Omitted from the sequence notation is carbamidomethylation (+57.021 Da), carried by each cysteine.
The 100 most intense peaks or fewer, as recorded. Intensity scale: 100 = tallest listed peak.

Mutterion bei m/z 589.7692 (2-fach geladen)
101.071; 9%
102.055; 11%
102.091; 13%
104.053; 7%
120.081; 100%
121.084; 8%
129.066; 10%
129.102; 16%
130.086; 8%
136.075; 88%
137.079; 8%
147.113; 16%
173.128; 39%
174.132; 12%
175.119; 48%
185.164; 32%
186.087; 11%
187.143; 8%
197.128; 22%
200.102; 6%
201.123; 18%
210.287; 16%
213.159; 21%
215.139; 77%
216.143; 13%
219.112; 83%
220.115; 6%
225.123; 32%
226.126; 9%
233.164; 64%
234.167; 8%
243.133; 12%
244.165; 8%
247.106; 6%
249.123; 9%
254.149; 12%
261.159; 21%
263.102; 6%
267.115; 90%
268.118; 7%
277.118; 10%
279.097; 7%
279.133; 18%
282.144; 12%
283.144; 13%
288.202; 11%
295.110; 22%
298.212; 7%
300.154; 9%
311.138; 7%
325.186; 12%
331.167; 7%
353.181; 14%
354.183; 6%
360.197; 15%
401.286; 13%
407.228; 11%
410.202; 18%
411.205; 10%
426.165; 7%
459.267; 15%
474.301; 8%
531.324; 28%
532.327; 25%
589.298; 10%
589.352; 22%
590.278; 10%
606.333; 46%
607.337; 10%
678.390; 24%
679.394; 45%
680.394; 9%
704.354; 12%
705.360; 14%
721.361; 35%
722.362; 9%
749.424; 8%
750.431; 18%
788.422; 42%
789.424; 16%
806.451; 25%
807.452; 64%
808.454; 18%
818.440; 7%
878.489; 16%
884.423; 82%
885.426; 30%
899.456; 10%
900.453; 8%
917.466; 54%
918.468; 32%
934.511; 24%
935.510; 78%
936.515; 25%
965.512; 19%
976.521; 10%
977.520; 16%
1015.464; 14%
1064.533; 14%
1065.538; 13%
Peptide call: YMYDFVANR [almost certain]
Elemental formula: C54H75N13O15S | Mass error: +1.0 ppm | Share of listed intensity explained: 29%
Fragment annotation: 104.053 -> imm M | 120.081 -> imm F | 121.084 -> imm F+i | 136.075 -> imm Y | 137.079 -> imm Y+i | 175.119 -> y1 | 267.115 -> a2 | 268.118 -> a2+i | 295.110 -> b2 | 360.197 -> y3 | 426.165 -> int YDF | 459.267 -> y4 | 606.333 -> y5 | 607.337 -> y5+i | 721.361 -> y6 | 722.362 -> y6+i | 884.423 -> y7 | 885.426 -> y7+i | 1015.464 -> y8
Probable co-eluting peptide: ELGAGAFGTVVR (2+), giving 243.133 -> b2 | 300.154 -> b3 | 474.301 -> y4 | 531.324 -> y5 | 678.390 -> y6 | 749.424 -> y7 | 806.451 -> y8 | 934.511 -> y10

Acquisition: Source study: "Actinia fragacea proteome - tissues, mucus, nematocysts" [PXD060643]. The sample material stems from Actinia fragacea. Sample details: material: nematocysts; extract: SDT buffer protein extract, trypsin digest. Digestion protease: trypsin. Source instrument: Q Exactive HF.